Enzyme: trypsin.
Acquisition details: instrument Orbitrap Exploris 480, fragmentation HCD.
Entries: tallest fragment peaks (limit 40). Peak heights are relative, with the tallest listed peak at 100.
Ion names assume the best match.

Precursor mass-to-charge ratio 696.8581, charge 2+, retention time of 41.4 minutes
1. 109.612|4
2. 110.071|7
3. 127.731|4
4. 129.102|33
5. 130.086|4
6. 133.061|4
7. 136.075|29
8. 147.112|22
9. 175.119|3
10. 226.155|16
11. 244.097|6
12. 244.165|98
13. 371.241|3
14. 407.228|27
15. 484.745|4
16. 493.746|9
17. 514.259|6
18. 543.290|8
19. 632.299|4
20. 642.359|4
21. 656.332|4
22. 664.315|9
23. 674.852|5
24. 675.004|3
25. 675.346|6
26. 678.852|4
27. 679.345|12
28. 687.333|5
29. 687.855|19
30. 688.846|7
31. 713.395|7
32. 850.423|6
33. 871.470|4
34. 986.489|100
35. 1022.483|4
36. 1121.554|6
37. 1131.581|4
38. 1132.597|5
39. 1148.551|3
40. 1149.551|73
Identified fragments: 147.112 y1 +K; 244.165 y2 +P; 407.228 y3 +Y; 850.423 y8; 1022.483 y10 +GD; 371.241 b3 +ITR; 543.290 b5 +GD; 642.359 b6 +V; 713.395 b7 +A; 871.470 b9 +GT; 986.489 b10 +D; 493.746 b10(2+); 1149.551 b11 +Y; 129.102 y1-18; 130.086 y1-17; 226.155 y2-18; 484.745 b10-18(2+); 1121.554 a11; 687.855 prec-18(2+); 136.075 imm. Y
Putative IDs:
1. ITRGDVAGTDYPK (99%)
PTMs: none | Elemental formula: C60H97N17O21 | Error: -2.0 ppm | Explained intensity: 82% | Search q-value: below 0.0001 | Observed mass: 1391.702 Da | Residues the ladder does not order: I1-R3, G4-D5, G8-T9